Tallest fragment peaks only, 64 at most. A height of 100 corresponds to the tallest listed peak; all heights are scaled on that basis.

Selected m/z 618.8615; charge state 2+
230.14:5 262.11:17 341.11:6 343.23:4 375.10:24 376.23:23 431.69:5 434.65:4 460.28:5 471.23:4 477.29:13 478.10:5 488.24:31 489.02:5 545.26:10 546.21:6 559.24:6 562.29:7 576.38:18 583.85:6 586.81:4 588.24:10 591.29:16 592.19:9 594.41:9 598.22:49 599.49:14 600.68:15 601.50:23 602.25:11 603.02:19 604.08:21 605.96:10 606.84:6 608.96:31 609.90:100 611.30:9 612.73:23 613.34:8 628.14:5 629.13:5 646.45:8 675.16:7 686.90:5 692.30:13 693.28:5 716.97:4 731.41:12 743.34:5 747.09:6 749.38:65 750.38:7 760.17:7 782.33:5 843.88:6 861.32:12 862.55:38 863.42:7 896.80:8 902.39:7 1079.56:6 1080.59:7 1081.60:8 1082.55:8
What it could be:
* FNILGTNTK[+229.1629] - 0.99
Calculated monoisotopic mass: 1235.7077 Da; Bond coverage: 7 of 8; Source protein: Signal transducer and activator of transcription 3 (STAT3, P40763); Precursor neutral mass: 1235.708 Da; Order not shown by the fragments: F1-N2
Peak assignments: 262.11 -> b2, 375.10 -> b3, 376.23 -> y1, 431.69 -> y6(2+), 471.23 -> b4-NH3, 477.29 -> y2, 478.10 -> y2 iso1, 488.24 -> b4, 545.26 -> b5, 591.29 -> y3, 609.90 -> prec-H2O(2+), 646.45 -> b6, 692.30 -> y4, 693.28 -> y4 iso1, 731.41 -> y5-H2O, 743.34 -> b7-NH3, 749.38 -> y5, 750.38 -> y5 iso1, 861.32 -> b8, 862.55 -> y6, 863.42 -> y6 iso1

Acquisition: Source species: Homo sapiens. Digested with trypsin. Instrument: Orbitrap Fusion; fragmentation: CID. The fragment scans are low resolution (about ±0.5 m/z).